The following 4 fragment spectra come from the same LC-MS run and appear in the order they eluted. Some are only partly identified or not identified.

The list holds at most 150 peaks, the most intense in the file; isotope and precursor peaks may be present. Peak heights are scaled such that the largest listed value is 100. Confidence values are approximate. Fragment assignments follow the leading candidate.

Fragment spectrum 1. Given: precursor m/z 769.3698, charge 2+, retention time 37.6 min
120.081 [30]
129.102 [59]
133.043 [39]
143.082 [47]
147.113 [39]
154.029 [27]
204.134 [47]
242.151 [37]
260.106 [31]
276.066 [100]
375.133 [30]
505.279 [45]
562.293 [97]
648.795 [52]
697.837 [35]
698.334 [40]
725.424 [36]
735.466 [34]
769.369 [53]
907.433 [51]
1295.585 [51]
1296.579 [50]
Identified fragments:
  147.113 y1
  204.134 y2
  505.279 y5
  562.293 y6
  907.433 y9
  1295.585 y12
  697.837 y13^2
  143.082 b2
  242.151 b3
  129.102 y1-18
  260.106 int. VC(cam)
  276.066 int. C(cam)D
  375.133 int. VC(cam)D
  120.081 immonium F
  133.043 immonium C(cam)
  698.334 y13^2 isotope
  1296.579 y12 isotope
Proposed peptide: AAVC(cam)DIC(cam)GKGPGFGK selected as M+1
Probability: 99%

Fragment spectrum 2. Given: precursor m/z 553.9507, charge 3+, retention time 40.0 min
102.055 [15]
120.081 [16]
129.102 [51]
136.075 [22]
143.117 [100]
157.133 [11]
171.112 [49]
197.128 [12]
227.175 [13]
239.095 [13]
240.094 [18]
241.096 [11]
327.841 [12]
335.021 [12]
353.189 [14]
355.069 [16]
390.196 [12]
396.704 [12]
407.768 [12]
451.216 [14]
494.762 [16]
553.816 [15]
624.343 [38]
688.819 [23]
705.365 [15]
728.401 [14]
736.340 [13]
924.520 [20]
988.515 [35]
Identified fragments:
  705.365 y6
  353.189 y6^2
  396.704 y7^2
  988.515 y9
  494.762 y9^2
  688.819 y13^2
  171.112 b2
  129.102 y1-18
  728.401 y7-64
  924.520 y9-64
  143.117 a2
  197.128 int. PV
  227.175 int. IL
  102.055 immonium E
Proposed peptide: GILN(deam)GSEPVSPASM(ox)RK
Probability: 65%

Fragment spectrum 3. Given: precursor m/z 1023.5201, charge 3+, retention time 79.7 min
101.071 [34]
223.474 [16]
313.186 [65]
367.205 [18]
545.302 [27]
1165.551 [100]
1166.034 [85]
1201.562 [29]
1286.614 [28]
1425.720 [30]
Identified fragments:
  545.302 y5
  1166.034 y23^2
  1201.562 y24^2
  1286.614 y26^2
  313.186 b3
  101.071 immonium Q
Proposed peptide: AIQLAGLAPGDIDHVN(deam)AHATGTQVGDLAEGR
Probability: 25%
Close rivals: AIQLAGLAPGDIDHVNAHATGTQ(deam)VGDLAEGR, 25%
The doubt is over which residue is modified.

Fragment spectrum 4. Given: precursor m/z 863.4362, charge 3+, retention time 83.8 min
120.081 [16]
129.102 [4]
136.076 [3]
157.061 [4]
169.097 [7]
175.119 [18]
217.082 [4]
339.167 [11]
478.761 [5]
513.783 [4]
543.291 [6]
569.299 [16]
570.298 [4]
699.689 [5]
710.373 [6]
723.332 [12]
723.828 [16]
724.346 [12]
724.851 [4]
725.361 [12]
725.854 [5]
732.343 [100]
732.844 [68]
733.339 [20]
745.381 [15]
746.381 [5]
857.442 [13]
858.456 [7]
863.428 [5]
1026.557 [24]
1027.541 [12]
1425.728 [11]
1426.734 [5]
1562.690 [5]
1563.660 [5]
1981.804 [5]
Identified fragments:
  175.119 y1
  745.381 y6
  858.456 y7
  1026.557 y9
  513.783 y9^2
  710.373 b6
  857.442 b7
  478.761 b8^2
  543.291 b9^2
  724.346 b13^2
  863.428 parent^3
  120.081 immonium F
  724.851 b13^2 isotope
  746.381 y6 isotope
Proposed peptide: REPDVLFVESSSTDPAIAEQIQ(deam)R
Probability: 55%
Close rivals: REPDVLFVESSSTDPAIAEQ(deam)IQR, 30%
The doubt is over which residue is modified.

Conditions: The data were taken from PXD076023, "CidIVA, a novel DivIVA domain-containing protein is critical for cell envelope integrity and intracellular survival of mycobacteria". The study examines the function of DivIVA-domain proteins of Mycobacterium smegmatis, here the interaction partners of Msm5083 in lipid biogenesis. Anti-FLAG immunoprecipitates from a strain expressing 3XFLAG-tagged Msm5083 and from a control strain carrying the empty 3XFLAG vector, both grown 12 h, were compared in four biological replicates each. Recorded for this sample: organism: Mycobacterium smegmatis; material: cell lysate immunoprecipitate; treatment: anti-FLAG pull-down; time: 12 h growth. Cleavage enzyme: trypsin. Acquisition details: instrument orbitrap, fragmentation HCD.